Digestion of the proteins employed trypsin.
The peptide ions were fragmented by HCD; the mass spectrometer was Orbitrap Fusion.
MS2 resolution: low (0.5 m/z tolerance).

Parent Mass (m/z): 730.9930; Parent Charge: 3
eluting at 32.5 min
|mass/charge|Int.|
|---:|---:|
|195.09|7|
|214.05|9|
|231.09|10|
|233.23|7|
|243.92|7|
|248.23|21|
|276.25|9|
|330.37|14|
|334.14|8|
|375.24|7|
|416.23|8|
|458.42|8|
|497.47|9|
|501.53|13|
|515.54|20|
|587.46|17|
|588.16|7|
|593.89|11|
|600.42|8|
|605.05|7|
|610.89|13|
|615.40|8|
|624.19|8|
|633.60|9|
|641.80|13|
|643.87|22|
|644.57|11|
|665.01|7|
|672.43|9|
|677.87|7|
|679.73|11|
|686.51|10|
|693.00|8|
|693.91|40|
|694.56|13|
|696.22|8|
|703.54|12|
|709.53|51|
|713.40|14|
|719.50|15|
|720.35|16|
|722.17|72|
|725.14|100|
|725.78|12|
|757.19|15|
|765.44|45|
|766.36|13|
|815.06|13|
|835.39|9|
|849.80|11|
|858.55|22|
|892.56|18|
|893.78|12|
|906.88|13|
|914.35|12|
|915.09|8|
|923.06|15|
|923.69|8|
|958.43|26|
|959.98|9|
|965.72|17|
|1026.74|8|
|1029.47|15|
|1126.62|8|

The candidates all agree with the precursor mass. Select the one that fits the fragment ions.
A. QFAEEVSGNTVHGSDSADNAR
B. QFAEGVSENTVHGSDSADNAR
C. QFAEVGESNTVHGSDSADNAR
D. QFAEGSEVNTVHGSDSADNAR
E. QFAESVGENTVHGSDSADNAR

Option E: QFAESVGENTVHGSDSADNAR. Totals of matched b and y ions: 13 for A, 13 for B, 12 for C, 12 for D and 15 for E.

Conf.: 0.99
Identified fragments:
ion	m/z
a2	248.23
b2	276.25
y10^2+	515.54
y12^2+ or y6-18	615.40
y6 or y19-18^3+	633.60
y13^2+	672.43
b7	719.50
b14^2+	722.17
prec-18^3+	725.14
y15^2+	765.44
y8	835.39
y17^2+	858.55
y9	892.56
y18^2+	923.06
y19^2+	958.43
y10	1029.47